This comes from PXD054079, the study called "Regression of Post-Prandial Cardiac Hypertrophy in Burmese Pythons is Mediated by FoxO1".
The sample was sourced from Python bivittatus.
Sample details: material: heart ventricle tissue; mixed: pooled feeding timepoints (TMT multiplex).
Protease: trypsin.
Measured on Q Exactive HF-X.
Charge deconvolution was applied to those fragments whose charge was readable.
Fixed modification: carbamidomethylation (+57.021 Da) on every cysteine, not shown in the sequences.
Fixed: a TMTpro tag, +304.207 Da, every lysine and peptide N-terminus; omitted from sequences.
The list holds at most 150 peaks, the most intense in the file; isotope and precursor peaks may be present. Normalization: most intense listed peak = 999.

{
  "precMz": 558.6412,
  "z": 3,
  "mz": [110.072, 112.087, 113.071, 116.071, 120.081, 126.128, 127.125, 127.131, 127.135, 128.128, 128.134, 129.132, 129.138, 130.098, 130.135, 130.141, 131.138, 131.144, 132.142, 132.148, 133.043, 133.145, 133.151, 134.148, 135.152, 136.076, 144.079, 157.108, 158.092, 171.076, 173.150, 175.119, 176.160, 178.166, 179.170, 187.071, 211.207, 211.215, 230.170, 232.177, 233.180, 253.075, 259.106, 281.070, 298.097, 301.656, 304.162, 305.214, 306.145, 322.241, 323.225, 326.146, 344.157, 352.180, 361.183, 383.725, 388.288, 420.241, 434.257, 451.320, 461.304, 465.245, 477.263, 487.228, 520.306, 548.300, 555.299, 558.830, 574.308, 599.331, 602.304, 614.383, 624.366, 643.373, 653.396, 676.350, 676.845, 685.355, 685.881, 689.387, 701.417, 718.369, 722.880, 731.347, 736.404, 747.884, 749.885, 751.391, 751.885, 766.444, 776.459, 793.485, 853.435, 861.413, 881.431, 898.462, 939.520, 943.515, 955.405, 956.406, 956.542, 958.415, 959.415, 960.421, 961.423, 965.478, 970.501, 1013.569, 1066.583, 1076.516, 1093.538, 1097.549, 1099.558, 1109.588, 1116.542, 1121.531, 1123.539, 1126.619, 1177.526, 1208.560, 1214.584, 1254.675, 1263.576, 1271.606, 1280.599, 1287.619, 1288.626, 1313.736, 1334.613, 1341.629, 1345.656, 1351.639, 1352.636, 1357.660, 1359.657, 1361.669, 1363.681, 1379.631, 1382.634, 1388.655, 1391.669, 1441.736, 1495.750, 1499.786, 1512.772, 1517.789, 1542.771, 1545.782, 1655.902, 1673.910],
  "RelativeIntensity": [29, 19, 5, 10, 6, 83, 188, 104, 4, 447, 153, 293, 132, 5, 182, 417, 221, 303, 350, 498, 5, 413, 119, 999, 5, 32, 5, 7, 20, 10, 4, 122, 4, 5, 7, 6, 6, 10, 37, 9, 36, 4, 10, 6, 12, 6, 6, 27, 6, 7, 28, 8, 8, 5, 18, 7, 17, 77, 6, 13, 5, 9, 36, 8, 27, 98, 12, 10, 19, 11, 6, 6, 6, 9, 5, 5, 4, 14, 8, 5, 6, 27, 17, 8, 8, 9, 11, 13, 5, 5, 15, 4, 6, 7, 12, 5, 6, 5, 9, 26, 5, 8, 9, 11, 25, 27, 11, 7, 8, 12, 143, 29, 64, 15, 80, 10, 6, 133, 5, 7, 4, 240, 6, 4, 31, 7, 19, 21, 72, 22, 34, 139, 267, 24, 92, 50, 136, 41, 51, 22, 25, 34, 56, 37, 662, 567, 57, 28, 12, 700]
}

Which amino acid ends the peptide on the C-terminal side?
R (arginine).

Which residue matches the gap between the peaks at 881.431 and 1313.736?
The residue matching the gap of 432.305 is lysine (K) with a TMTpro tag, residue mass 432.302.

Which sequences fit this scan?
DGAP[Oxidation]GYKGER
Confidence: 0.90

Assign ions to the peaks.
* 112.087 = imm R-NH3
* 126.128 = tag reporter
* 127.125 = tag reporter
* 127.131 = tag reporter
* 127.135 = tag reporter
* 128.128 = tag reporter
* 128.134 = tag reporter
* 129.132 = tag reporter
* 129.138 = tag reporter
* 130.135 = tag reporter
* 130.141 = tag reporter
* 131.138 = tag reporter
* 131.144 = tag reporter
* 132.142 = tag reporter
* 132.148 = tag reporter
* 133.145 = tag reporter
* 133.151 = tag reporter
* 134.148 = tag reporter
* 135.152 = tag reporter
* 136.076 = imm Y
* 157.108 = y1-H2O+
* 158.092 = y1-NH3+
* 175.119 = y1+
* 304.162 = y2+
* 305.214 = cleaved tag
* 344.157 = y3-NH3+
* 361.183 = y3+
* 420.241 = b1+
* 477.263 = b2+
* 520.306 = a3+
* 548.300 = b3+
* 555.299 = y7-NH3++
* 599.331 = y8++
* 685.881 = b8++
* 718.369 = b5+
* 776.459 = y4-NH3+
* 793.485 = y4+
* 853.435 = a6+
* 881.431 = b6+
* 939.520 = y5-NH3+
* 956.542 = y5+
* 1013.569 = y6+
* 1109.588 = y7-NH3+
* 1126.619 = y7+
* 1254.675 = y9+
* 1313.736 = b7+
* 1499.786 = b9+
* 1673.910 = precursor+

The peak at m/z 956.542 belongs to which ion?
m/z 956.542 is y5+: the last 5 residues (YKGER), charge 1+.

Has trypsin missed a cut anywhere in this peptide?
Cleavage did not occur after K7; the total is 1.